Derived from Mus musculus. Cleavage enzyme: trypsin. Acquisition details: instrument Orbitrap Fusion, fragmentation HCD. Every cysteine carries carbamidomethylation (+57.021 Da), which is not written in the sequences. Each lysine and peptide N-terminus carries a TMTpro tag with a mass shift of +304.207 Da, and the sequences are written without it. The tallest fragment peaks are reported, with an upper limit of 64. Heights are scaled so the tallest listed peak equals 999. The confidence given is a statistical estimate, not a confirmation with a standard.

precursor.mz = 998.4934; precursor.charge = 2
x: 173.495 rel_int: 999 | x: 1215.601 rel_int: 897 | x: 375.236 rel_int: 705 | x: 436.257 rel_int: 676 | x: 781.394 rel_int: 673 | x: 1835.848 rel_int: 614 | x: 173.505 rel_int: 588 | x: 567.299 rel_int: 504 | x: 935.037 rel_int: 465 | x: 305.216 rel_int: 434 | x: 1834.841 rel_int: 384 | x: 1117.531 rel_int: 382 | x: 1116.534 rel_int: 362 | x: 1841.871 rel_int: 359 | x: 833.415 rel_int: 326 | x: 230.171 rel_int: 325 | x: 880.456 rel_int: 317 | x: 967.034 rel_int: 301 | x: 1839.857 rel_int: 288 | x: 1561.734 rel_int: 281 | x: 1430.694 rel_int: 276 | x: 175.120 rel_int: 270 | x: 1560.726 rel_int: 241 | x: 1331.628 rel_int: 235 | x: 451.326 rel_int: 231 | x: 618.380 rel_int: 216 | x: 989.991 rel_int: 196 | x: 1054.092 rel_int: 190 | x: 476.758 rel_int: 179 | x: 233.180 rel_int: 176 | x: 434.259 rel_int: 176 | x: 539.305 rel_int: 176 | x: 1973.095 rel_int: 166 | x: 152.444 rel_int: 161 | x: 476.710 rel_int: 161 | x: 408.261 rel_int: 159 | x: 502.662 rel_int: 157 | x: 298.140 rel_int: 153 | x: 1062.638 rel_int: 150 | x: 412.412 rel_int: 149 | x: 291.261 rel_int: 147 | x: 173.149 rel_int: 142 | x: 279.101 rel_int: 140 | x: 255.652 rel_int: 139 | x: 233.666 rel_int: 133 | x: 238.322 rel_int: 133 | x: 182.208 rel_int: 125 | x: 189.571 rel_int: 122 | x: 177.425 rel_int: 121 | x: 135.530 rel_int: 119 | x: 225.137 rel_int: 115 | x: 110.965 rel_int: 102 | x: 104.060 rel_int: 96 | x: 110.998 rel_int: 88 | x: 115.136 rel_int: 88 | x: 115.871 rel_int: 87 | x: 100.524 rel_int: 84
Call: MMVDVGPEAASNDLSR
Conf.: fairly confident
Competing matches: none found
PTMs: only the fixed ones
Precursor error: -0.2 ppm
Matched intensity: 43%
Backbone bonds with an ion: 7 of 15
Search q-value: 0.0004
Measured neutral mass: 1994.972 Da
Order taken from the database: V3-D4, G6-E8, A9-D13, L14-S15
Peaks accounted for:
1215.601	y12
375.236	y3
436.257	b1
781.394	b4
567.299	b2
305.216	intact tag
1117.531	y11 iso1
1116.534	y11
833.415	y8
880.456	b5
1561.734	y15 iso1
175.120	y1
1560.726	y15
989.991	parent-NH3 2+
539.305	a2
408.261	a1
298.140	int. PEA